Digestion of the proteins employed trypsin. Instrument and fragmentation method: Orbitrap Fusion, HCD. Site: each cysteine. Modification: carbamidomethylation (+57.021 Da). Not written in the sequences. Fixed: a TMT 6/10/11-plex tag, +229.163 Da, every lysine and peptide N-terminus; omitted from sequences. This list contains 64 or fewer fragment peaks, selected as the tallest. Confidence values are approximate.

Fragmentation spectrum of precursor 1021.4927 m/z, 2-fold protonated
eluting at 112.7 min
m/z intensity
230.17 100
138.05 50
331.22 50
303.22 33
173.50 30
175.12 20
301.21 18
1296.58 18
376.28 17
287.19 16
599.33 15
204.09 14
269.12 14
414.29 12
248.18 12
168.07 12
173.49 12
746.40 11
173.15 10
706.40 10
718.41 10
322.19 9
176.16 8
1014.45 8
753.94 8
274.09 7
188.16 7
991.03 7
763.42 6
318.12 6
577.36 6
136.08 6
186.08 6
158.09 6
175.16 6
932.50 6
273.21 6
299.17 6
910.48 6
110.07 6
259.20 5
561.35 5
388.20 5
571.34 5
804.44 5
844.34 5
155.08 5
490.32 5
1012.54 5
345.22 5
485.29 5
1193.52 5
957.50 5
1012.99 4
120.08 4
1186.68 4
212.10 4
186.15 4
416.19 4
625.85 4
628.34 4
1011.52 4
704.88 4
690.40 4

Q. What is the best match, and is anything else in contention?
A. TPGNFPNAGLTMNYCR [very strong]

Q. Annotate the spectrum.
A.
230.17  cleaved tag
331.22  b(1)
303.22  a(1)
175.12  y(1)
1296.58  y(11)
599.33  b(4)
269.12  internal-PGN
746.40  b(5)
718.41  a(5)
1014.45  y(8)
318.12  y(2)-NH3
136.08  Y immonium
158.09  y(1)-NH3
571.34  a(4)
844.34  y(6)
485.29  b(3)
957.50  b(7)
1012.99  p-NH3^2+
120.08  F immonium
416.19  internal-PGNF